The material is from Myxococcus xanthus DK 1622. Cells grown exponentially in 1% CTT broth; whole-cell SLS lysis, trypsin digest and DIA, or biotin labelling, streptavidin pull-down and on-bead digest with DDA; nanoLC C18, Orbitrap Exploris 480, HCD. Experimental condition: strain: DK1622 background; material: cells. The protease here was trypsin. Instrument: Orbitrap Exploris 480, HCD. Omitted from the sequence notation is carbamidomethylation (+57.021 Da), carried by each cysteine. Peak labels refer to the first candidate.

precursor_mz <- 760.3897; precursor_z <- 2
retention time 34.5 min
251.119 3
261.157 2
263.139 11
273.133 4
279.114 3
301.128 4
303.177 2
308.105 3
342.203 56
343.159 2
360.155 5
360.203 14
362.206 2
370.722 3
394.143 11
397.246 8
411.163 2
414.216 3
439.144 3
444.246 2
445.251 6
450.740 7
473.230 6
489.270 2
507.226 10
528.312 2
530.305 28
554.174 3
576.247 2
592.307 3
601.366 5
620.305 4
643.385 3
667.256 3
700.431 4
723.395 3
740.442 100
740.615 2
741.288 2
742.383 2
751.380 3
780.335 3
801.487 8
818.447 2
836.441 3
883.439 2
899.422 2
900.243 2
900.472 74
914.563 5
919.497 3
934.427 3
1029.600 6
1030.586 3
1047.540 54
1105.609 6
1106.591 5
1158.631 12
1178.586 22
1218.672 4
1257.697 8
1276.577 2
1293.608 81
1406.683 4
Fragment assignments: 251.119 is internal MF-28 | 279.114 is internal MF | 303.177 is y2 | 308.105 is internal FC | 342.203 is b3 | 360.203 is y3 | 370.722 is y7(2+) | 394.143 is internal DMF | 439.144 is internal MFC | 450.740 is y8(2+) | 507.226 is internal IDMF | 530.305 is y5 | 554.174 is internal DMFC | 620.305 is b5 | 643.385 is y6 | 740.442 is y7 | 751.380 is p-18(2+) | 780.335 is b6 | 883.439 is y8-17 | 900.472 is y8 | 1047.540 is y9 | 1178.586 is y10 | 1276.577 is y11-17 | 1293.608 is y11 | 1406.683 is y12
Candidate: IIDMFCPIGLGQR
Estimated confidence: high, 99%
Molecular formula: C67H110N18O18S2
Calculated monoisotopic mass: 1518.7687 Da
Mass error: -2.5 ppm
Backbone bonds with an ion: 10 of 12
Source protein: Transcription termination factor Rho (rho, Q1D0P8)
Measured neutral mass: 1518.765 Da
Residues the ladder does not order: G9-L10, Q12-R13
Probable second peptide in the scan: VYVEDLTVVVLDR, charge 2, m/z 760.43; its peaks: 263.139 is b2 | 362.206 is b3 | 601.366 is y5 | 700.431 is y6 | 801.487 is y7 | 914.563 is y8 | 1029.600 is y9 | 1158.631 is y10 | 1257.697 is y11